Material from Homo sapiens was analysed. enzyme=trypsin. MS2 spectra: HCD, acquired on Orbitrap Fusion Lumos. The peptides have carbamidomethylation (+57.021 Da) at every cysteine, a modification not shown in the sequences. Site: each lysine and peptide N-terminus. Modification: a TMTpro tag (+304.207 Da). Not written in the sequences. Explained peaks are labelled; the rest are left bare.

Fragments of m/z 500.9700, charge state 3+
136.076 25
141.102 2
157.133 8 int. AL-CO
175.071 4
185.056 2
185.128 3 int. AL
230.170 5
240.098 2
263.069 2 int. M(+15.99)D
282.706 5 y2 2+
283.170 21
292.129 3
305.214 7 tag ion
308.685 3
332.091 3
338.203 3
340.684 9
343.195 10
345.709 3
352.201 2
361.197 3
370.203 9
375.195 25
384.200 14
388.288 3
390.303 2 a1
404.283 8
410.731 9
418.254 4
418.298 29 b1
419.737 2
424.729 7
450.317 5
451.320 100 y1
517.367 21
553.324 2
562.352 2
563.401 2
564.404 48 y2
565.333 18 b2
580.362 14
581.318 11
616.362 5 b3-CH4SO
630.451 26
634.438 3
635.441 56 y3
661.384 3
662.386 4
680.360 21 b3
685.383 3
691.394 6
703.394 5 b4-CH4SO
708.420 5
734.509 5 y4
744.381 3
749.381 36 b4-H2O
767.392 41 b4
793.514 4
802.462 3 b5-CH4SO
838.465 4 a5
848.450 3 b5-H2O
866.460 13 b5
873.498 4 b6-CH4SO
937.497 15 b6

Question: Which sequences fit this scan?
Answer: LM(+15.99)DSVALK
Match confidence: 0.99
Competing matches: none in contention

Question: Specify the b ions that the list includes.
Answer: b1, b2, b3, b4, b5 and b6.

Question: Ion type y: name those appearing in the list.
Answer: y1, y2, y3 and y4.